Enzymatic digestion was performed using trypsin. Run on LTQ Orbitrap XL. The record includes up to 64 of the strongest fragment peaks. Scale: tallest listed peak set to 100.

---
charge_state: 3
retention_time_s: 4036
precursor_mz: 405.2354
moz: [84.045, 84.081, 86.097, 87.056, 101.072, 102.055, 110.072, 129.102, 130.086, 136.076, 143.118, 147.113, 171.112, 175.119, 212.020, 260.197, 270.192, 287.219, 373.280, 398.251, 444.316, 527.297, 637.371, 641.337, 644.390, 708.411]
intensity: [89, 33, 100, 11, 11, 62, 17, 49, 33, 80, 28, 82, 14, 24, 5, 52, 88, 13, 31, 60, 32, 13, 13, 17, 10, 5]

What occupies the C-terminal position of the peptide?
Residue: lysine (K).

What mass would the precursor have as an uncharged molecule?
Subtract 1.00728 from the m/z and multiply the result by 3: 1212.684 Da.

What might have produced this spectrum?
RLQENEALLK
Assignment confidence: 0.99
Alternatives: none

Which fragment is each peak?
84.045: Imm-E-H2O
84.081: Imm-K-NH3
86.097: Imm-L/I
87.056: Imm-N
101.072: Imm-Q
102.055: Imm-E
129.102: y1-H2O+
130.086: y1-NH3+
147.113: y1+
260.197: y2+
270.192: b2+
373.280: y3+
398.251: b3+
444.316: y4+
527.297: b4+
641.337: b5+

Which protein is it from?
Valine--tRNA ligase (valS, Q88P76), residues 833 to 842.